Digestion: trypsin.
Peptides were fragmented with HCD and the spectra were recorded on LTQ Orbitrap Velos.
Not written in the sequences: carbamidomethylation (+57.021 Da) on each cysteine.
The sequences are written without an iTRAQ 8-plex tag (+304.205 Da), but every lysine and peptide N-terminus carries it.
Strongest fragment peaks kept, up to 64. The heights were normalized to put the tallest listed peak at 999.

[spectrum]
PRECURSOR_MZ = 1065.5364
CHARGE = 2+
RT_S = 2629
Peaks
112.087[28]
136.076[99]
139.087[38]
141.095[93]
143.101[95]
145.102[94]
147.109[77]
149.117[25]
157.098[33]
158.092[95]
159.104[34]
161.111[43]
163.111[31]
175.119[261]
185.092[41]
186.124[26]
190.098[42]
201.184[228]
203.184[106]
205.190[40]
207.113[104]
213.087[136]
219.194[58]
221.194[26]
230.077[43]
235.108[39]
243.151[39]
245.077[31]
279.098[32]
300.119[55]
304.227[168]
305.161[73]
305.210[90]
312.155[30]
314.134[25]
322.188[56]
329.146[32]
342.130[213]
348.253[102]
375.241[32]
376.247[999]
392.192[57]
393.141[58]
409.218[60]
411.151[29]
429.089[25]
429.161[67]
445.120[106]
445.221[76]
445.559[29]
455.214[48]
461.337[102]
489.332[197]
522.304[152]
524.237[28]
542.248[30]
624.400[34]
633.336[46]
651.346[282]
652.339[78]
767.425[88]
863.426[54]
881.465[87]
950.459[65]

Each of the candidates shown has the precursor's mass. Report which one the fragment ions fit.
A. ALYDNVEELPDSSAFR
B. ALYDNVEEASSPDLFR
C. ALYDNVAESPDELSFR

Which one? C, ALYDNVAESPDELSFR. The b and y ions that match come to 6 for A, 6 for B and 11 for C.

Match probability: 99%
Peak labels:
b1 376.247
y5 651.346
y1 175.119
PDE internal 342.130
b2 489.332
y4 522.304
PD internal 213.087
SF-CO internal 207.113
a1 348.253
a2 461.337
Imm-Y 136.076
y1-NH3 158.092
cleaved tag 305.210
b4 767.425
b5 881.465
y5 iso1 652.339
y2-NH3 305.161
ESPD internal 429.161
y8 950.459
y3 409.218
YDN internal 393.141
y3-NH3 392.192
y2 322.188
SPD internal 300.119
y7 863.426
PDEL internal 455.214
y5-H2O 633.336
DN internal 230.077
SP internal 185.092
SF internal 235.108
a3 624.400
SP-CO internal 157.098
DNV internal 329.146
YD internal 279.098
DE internal 245.077
PDELS internal 542.248
Imm-R-NH3 112.087
ESP internal 314.134